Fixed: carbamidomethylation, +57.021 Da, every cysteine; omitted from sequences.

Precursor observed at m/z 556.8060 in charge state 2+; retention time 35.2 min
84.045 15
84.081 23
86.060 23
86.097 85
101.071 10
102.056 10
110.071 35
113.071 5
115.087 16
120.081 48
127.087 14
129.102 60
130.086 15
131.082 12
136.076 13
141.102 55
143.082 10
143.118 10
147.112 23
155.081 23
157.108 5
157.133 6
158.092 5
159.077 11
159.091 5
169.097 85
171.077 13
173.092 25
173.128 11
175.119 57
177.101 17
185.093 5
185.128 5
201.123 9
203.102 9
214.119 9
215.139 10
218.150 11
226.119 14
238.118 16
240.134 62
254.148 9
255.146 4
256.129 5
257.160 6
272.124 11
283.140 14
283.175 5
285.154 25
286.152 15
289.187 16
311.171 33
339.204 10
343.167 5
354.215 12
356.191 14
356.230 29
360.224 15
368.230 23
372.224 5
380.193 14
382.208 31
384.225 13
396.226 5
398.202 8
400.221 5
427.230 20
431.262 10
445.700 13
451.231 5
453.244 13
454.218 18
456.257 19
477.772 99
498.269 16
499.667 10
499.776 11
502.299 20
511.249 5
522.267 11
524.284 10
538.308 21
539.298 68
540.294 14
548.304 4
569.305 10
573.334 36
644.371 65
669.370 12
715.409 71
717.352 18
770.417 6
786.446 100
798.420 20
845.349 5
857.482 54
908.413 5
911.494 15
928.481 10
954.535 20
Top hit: [Acetyl]-AAAAAAAAAAAAAK (99%)
Molecular formula: C47H81N15O16 | Theoretical neutral mass: 1111.5986 Da | Precursor error: -1.0 ppm | Share of listed intensity explained: 32% | Source protein: Homeobox protein HMX3 (HMX3, A6NHT5) | Location: 61-74 | Order not fixed by the main ion series: A1-A2
What each peak is: Imm-K-NH3 = 84.081, a1 = 86.060, y1-H2O = 129.102, y1-NH3 = 130.086, y1 = 147.112, b2 = 185.093, y2-NH3 = 201.123, int(AAA) = 214.119, y2 = 218.150, b3-H2O = 238.118, b3 = 256.129, int(AAAA) = 285.154, y3 = 289.187, y4 = 360.224, b5-H2O = 380.193, b5 = 398.202, y5 = 431.262, b6-H2O = 451.231, y6 = 502.299, b7-H2O = 522.267, y7 = 573.334, y8 = 644.371, y9 = 715.409, y10 = 786.446, y11 = 857.482, y12-NH3 = 911.494

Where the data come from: The material is from Homo sapiens. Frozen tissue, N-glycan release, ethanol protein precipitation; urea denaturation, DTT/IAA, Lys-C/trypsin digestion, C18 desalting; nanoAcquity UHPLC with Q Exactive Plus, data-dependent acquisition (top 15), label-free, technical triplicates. Conditions of this sample: material: lung tissue; clinical group: adjacent non-malignant lung tissue; method: nanoLC-MS/MS, Q Exactive Plus, data-dependent, label-free. Fragmentation was carried out by HCD.